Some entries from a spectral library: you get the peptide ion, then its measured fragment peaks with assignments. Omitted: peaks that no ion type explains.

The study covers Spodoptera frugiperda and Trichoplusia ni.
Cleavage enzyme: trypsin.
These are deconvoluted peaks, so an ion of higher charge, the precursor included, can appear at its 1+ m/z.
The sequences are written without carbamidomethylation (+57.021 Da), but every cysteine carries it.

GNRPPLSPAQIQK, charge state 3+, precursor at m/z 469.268
(112.087,7)[immonium R-NH3] (129.102,35)[y1-H2O] (130.086,18)[y1-NH3] (147.113,25)[y1] (213.117,10)[b4²⁺] (257.161,11)[y2-H2O] (258.142,22)[y2-NH3] (275.170,27)[y2]
(297.156,56)[internal PAQ] (328.173,44)[b3] (384.188,10)[internal SPAQ] (388.256,17)[y3] (408.195,8)[b4-NH3] (410.240,16)[internal PAQI] (425.226,13)[b4] (499.289,10)[y4-NH3]
(505.252,9)[b5-NH3] (516.315,13)[y4] (522.278,33)[b5] (538.300,9)[internal PAQIQ] (587.351,31)[y5] (607.368,80)[a6] (635.363,31)[b6] (684.404,100)[y6]
(694.399,34)[a7] (704.384,15)[b7-H2O] (722.394,26)[b7] (771.438,18)[y7]
Confidence in the match: almost certain, 99%